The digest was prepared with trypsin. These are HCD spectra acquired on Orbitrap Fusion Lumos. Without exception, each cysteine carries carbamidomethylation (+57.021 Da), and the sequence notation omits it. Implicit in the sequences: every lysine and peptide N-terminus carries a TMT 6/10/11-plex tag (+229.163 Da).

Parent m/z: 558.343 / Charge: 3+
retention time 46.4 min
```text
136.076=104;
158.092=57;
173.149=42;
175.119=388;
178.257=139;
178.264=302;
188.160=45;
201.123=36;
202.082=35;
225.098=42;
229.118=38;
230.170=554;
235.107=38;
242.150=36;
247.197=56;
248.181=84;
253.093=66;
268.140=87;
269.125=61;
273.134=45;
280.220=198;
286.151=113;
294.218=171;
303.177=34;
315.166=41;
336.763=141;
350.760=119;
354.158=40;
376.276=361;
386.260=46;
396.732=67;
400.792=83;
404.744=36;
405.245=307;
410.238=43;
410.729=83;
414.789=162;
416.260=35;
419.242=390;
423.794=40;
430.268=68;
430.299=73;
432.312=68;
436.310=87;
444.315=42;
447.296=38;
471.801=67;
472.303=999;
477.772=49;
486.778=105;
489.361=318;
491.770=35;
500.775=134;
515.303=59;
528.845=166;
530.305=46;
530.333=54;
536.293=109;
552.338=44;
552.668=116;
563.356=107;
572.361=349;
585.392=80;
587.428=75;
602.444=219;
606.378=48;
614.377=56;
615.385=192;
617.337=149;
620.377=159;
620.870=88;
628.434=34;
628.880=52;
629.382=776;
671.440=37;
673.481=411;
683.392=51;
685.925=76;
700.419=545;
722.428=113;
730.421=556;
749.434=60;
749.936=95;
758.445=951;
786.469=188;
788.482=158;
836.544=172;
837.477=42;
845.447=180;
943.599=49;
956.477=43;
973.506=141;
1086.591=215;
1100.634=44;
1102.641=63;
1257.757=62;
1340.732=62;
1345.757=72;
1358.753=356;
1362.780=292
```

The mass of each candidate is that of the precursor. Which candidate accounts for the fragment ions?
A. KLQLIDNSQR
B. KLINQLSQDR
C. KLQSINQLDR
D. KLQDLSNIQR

KLQDLSNIQR, choice D.

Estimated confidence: 99%
Peak annotations:
* 158.092 = y1-17
* 175.119 = y1
* 230.170 = whole tag
* 286.151 = y2-17
* 294.218 = b1^2
* 303.177 = y2
* 315.166 = int. LSN
* 350.760 = b2^2
* 414.789 = b3^2
* 416.260 = y3
* 472.303 = b4^2
* 528.845 = b5^2
* 530.305 = y4
* 552.338 = parent-18^3
* 552.668 = parent-17^3
* 563.356 = b6-18^2
* 572.361 = b6^2
* 587.428 = b1
* 617.337 = y5
* 620.377 = b7-18^2
* 620.870 = b7-17^2
* 629.382 = b7^2
* 685.925 = b8^2
* 730.421 = y6
* 845.447 = y7
* 943.599 = b4
* 956.477 = y8-17
* 973.506 = y8
* 1086.591 = y9
* 1257.757 = b7